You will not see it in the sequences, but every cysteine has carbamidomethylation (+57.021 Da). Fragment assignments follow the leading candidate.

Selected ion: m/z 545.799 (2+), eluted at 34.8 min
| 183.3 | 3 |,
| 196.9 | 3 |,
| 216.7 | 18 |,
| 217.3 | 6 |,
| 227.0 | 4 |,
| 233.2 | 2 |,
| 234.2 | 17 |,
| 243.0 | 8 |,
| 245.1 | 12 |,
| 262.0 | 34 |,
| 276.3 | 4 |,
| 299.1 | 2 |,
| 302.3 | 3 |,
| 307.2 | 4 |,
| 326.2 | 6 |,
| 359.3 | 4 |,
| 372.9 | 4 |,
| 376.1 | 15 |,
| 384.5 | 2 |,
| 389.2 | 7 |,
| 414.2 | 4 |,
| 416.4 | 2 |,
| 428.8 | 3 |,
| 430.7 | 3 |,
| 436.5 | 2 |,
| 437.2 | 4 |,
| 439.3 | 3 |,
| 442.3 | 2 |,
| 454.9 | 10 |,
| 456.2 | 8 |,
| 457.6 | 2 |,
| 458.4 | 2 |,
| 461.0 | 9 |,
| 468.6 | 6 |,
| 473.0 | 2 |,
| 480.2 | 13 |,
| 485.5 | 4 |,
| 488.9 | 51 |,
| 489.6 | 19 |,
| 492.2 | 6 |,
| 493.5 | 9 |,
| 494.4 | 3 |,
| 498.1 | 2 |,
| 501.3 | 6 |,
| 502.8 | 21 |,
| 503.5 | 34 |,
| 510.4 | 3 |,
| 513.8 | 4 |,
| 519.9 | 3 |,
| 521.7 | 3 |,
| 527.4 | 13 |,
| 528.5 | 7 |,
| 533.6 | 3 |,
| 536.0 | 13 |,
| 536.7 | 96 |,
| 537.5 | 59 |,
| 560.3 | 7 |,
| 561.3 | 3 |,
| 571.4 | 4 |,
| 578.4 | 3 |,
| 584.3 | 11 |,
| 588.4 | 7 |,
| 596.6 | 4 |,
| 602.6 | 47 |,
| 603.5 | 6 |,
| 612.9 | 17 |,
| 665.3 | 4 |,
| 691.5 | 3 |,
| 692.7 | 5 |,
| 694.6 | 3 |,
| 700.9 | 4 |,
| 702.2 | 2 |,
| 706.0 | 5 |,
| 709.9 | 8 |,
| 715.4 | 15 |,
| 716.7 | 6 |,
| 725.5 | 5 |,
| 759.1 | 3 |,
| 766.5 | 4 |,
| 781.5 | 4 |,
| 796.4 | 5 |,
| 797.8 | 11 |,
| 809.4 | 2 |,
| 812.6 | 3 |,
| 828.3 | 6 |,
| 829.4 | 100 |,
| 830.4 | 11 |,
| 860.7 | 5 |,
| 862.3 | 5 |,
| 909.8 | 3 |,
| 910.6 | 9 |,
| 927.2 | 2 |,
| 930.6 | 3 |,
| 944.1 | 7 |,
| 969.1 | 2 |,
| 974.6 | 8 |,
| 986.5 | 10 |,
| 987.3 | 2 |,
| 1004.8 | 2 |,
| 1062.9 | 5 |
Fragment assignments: a2 = 234.2, b2-NH3 = 245.1, b2 = 262.0, y2 = 276.3, b3 = 376.1, y3 = 389.2, y8++ = 488.9, y4 = 503.5, parent-H2O++ = 536.7, y5-H2O = 584.3, b5 = 588.4, y5 = 602.6, y5 isotope = 603.5, b6 = 702.2, y6 = 715.4, y7 = 829.4, y7 isotope = 830.4
First choice: NFNIVNLEK
Probability: 99%
PTMs: none | Cleavages seen: 7 of 8 | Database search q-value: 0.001 | Observed mass: 1089.583 Da | Peptide ends: one end was not made by the enzyme | Residues the ladder does not order: E8-K9

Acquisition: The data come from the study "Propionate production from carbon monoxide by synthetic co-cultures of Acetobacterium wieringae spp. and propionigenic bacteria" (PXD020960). The study covers Acetobacterium wieringae and Anaerotignum neopropionicum DSM 3847. Recorded for this sample: strain: Acetobacterium wieringae strain JM + Anaerotignum neopropionicum DSM 3847; material: cell pellet; treatment: carbon monoxide with 20 mM acetate; medium: basal medium with 1 mM formate, 0.1 g/L yeast extract, 20 mM acetate, CO/N2/CO2 (50:30:20) headspace; time: day 15; extract: SDS lysate, in-gel trypsin digest; fraction: gel slice 4. The protease here was trypsin. Spectra from LTQ Orbitrap, fragmentation method CID. Low-resolution MS/MS; allow 0.5 m/z on fragment masses.